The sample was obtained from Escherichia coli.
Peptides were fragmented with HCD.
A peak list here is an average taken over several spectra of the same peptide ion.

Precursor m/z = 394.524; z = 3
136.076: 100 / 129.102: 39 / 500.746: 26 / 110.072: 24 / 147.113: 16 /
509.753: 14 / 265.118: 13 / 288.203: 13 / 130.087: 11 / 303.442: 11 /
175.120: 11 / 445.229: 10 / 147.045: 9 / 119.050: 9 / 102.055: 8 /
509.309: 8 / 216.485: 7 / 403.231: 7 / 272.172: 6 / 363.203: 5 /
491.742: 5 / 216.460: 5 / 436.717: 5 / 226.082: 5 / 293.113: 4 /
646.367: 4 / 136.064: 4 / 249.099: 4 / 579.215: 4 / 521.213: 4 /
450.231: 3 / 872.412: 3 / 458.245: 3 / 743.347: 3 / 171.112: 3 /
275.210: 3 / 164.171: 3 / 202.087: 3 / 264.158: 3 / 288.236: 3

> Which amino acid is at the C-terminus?
K = lysine.

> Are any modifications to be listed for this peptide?
No, none.

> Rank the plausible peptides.
YENEHSFKK
Confidence in the match: confident, 99%

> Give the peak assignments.
147.113 is y1+, 275.210 is y2+, 509.309 is y4+, 646.367 is y5+, 445.229 is y7++, 509.753 is y8++, 293.113 is b2+, 129.102 is y1-H2O+, 130.087 is y1-NH3+, 436.717 is y7-NH3++, 500.746 is y8-H2O++, 265.118 is a2+, 363.203 is internal SFK, 102.055 is immonium E, 110.072 is immonium H, 136.076 is immonium Y

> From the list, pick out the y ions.
y1, y2, y4, y5, y7 and y8.